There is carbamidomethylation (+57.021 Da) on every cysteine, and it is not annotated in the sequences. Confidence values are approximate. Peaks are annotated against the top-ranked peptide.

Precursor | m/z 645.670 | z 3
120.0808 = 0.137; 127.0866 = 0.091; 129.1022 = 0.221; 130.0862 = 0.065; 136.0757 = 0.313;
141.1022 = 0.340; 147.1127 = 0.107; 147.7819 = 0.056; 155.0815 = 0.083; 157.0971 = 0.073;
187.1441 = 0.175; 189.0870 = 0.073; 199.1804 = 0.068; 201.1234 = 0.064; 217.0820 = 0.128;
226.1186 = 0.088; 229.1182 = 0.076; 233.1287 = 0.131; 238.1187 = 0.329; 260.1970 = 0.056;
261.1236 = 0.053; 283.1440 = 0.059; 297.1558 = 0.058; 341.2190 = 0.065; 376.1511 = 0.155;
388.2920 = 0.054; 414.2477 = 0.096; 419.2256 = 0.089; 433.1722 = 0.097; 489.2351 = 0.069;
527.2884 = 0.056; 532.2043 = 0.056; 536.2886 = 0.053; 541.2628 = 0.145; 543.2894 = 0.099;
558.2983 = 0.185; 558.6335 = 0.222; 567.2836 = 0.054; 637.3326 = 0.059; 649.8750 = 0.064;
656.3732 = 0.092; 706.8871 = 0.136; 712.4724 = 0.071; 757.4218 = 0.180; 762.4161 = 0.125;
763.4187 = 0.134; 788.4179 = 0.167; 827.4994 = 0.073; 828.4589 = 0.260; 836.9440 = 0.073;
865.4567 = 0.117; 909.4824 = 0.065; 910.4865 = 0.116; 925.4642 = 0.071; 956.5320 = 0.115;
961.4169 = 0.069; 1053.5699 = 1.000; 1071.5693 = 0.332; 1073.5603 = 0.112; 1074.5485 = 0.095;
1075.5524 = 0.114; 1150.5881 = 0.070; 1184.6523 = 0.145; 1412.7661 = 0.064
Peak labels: no assignments
Suggested sequence: no peptide assigned

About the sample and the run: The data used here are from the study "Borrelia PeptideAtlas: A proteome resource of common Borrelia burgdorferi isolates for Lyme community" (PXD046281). The sample material stems from Borreliella burgdorferi. Conditions of this sample: run type: fraction series; strain: B31-5A4; extract: total proteome, high pH reversed-phase fractionation; fraction: fraction 4.